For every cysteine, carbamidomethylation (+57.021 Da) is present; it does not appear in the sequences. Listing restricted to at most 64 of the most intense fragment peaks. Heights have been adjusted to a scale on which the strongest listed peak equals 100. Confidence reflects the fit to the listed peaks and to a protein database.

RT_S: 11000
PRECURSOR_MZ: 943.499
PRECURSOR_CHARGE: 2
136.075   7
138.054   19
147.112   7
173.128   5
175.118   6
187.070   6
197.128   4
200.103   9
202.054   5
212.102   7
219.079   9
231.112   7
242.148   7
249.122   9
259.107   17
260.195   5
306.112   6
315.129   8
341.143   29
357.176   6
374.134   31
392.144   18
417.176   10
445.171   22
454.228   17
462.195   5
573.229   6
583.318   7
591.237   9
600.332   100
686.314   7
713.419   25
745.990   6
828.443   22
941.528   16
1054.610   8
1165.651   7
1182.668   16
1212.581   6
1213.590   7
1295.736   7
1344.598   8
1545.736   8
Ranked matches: no peptide assigned
Observed mass: 1884.983 Da

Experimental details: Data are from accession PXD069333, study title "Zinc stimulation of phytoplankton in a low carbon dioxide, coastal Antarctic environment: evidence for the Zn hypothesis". Experimental condition: organism: marine phytoplankton community (marine metagenome); material: seawater particulate biomass on GFF filter; setting: coastal Antarctic surface ocean, shipboard incubation. The enzyme used for digestion was trypsin. For these measurements the instrument was Orbitrap Fusion.